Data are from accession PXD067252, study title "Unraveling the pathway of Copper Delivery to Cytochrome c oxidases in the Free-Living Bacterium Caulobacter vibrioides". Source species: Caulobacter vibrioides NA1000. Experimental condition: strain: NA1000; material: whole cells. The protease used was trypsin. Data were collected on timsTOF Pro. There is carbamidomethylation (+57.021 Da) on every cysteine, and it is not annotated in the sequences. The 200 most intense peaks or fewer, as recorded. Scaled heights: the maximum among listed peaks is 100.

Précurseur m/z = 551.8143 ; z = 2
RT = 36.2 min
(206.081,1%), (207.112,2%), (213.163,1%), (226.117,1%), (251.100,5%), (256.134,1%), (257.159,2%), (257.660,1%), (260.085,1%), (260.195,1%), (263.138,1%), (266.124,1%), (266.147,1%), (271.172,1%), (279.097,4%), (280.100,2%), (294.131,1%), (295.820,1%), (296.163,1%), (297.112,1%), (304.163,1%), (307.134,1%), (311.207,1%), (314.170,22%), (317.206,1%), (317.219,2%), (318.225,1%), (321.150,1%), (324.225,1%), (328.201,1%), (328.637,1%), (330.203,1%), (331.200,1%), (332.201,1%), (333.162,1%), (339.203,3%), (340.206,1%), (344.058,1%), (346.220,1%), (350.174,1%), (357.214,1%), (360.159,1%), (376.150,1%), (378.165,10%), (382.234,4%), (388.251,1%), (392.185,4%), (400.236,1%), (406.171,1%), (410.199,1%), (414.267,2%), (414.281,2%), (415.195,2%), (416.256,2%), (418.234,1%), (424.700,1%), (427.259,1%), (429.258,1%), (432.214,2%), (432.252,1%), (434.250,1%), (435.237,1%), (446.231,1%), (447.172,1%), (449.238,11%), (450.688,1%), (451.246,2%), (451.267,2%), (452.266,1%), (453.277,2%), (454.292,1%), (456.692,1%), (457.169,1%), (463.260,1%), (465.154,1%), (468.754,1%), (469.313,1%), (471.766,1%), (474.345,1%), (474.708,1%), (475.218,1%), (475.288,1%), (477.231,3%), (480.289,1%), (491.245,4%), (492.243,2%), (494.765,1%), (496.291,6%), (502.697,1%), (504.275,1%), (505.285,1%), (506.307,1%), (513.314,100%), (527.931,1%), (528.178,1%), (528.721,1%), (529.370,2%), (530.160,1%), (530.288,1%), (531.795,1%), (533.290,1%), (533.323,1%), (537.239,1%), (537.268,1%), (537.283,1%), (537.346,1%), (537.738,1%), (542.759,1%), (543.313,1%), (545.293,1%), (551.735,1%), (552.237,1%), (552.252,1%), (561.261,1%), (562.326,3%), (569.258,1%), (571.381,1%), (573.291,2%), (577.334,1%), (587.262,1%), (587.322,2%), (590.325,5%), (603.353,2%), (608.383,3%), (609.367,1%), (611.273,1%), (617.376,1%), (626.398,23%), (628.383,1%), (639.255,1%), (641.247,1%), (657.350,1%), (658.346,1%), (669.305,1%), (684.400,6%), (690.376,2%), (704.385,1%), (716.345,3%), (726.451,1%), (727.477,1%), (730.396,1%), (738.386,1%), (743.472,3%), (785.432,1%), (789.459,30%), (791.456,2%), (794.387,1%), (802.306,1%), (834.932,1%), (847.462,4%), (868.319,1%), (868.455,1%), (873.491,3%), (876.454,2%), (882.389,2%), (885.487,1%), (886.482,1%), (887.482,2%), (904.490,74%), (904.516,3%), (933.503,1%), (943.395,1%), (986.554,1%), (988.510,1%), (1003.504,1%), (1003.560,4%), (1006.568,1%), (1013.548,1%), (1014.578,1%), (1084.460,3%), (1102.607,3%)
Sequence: VVDYLPAGLR [0.99]
Modifications: none; Elemental formula: C51H83N13O14; Monoisotopic mass: 1101.6182 Da; Error: -3.8 ppm; Matched intensity: 62%; Bonds covered: 6 of 9; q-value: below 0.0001; Species: Caulobacter vibrioides
Peak labels: 226.117 is internal PAG, 251.100 is internal DY-CO, 257.159 is y5 2+, 257.660 is y5 2+ M+1, 271.172 is y2-NH3, 279.097 is internal DY, 296.163 is b3-H2O, 314.170 is b3, 328.201 is y3-NH3, 339.203 is internal LPAG, 340.206 is internal LPAG M+1, 378.165 is internal VDY, 416.256 is y4, 449.238 is a4, 477.231 is b4, 496.291 is y5-NH3, 513.314 is y5, 543.313 is precursor-NH3 2+, 562.326 is a5, 590.325 is b5, 609.367 is y6-NH3, 626.398 is y6, 789.459 is y7, 886.482 is y8-H2O, 904.490 is y8, 1003.560 is y9